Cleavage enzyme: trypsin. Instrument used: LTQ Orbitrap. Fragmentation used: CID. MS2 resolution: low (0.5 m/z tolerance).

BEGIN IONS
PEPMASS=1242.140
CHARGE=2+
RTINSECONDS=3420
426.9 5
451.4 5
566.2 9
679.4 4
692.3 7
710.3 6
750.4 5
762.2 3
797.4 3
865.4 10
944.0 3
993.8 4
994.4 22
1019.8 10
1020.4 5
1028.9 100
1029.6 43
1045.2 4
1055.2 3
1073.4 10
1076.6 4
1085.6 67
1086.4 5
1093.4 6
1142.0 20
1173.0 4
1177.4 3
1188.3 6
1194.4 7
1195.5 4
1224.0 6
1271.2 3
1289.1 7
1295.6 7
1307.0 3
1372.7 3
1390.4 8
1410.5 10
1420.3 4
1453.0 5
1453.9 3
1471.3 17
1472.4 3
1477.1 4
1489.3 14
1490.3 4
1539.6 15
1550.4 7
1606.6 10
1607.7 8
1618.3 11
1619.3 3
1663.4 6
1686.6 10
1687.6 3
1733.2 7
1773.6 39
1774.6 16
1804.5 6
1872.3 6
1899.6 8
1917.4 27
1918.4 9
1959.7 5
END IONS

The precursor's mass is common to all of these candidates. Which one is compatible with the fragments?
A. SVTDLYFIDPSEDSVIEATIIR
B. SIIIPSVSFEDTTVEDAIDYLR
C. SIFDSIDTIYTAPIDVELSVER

It is B, SIIIPSVSFEDTTVEDAIDYLR. How many b and y ions match? 2 for A, 26 for B and 1 for C.

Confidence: 0.99
Fragment matches: {"1028.9": "y18++", "1085.6": "y19++", "1773.6": "y15", "994.4": "y8", "1142.0": "y20++", "1774.6": "y15 isotope", "1539.6": "y13", "1410.5": "y12", "865.4": "y7", "1686.6": "y14", "1073.4": "b10", "1019.8": "y18-H2O++", "566.2": "y4", "1390.4": "b13", "1194.4": "y10", "1295.6": "y11", "692.3": "b7-H2O", "1188.3": "b11", "1093.4": "y9", "710.3": "b7", "1959.7": "y17", "750.4": "y6", "679.4": "y5", "1195.5": "y10 isotope", "1372.7": "b13-H2O", "1055.2": "b10-H2O", "1177.4": "y10-NH3", "797.4": "b8", "1687.6": "y14 isotope"}